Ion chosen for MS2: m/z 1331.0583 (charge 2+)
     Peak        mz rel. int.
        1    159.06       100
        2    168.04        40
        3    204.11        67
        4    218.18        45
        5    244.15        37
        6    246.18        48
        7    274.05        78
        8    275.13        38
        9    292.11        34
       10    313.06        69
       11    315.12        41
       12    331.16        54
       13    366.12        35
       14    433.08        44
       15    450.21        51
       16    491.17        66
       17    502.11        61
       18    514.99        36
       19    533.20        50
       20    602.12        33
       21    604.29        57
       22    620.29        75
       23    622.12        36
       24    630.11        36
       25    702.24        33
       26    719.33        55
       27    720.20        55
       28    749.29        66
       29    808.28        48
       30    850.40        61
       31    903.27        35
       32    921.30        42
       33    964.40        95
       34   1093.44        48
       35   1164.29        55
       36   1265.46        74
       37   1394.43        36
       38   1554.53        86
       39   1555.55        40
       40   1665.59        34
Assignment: WSGFSDGAIE[Carbamidomethyl]C[Carbamidomethyl]ETAENTEEC[Carbamidomethyl]IAK
Conf.: more likely than not
Alternatives: [Carbamidomethyl]-WSGFSDGAIEC[Carbamidomethyl]ETAENTEEC[Carbamidomethyl]IAK (less likely); WSGFSD[Carbamidomethyl]GAIEC[Carbamidomethyl]ETAENTEEC[Carbamidomethyl]IAK (less likely)
Measured neutral mass: 2660.102 Da
Fragment annotation (top candidate): 964.40 = y8; 1554.53 = y13; 274.05 = b2; 620.29 = y5; 1265.46 = y11; 313.06 = b3-H2O; 491.17 = y4; 749.29 = y6; 850.40 = y7; 331.16 = y3; 450.21 = a4; 808.28 = b8; 246.18 = a2; 1093.44 = y9; 218.18 = y2; 921.30 = b9; 1555.55 = y13 isotope; 1394.43 = y12; 903.27 = b9-H2O

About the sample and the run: Digested with trypsin. The technique used to fragment the peptides was HCD. Fragments were measured at unit resolution, so match them within 0.5 m/z.